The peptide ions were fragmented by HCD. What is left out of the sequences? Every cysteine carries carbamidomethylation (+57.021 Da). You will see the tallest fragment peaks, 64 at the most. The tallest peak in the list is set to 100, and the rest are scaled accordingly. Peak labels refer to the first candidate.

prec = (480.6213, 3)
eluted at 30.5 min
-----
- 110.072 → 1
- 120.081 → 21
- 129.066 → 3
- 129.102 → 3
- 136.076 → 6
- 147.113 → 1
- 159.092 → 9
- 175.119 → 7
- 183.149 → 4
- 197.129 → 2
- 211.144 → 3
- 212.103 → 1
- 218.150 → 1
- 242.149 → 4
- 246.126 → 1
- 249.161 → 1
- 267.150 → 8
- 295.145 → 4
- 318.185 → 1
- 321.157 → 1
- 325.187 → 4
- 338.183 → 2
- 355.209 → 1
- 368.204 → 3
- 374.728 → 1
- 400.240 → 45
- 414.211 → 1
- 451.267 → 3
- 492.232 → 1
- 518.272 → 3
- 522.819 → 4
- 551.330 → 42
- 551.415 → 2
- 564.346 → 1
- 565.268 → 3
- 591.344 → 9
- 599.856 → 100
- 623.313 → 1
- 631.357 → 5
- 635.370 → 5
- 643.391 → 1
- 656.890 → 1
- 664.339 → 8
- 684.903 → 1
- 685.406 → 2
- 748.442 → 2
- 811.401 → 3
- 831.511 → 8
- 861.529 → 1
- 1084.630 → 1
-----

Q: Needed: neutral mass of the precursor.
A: 1438.842 Da, which is the difference m/z − 1.00728 multiplied by 3.

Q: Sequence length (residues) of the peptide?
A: It has 14 residues.

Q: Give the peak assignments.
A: 175.119: y1, 338.183: y2, 451.267: y3, 564.346: y4, 831.511: y7, 522.819: y9²⁺, 551.330: y10²⁺, 599.856: y11²⁺, 400.240: y11³⁺, 684.903: y13²⁺, 129.066: b2, 242.149: b3, 321.157: y2-NH3, 1084.630: y10-NH3, 183.149: int LP-CO, 197.129: int PV, 211.144: int LP, 212.103: int PGG, 325.187: int GLPG, 368.204: int PGGR, 136.076: imm Y, 685.406: y13²⁺ iso1

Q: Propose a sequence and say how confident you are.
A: AGLPGGRPVALLYR (confidence 0.99)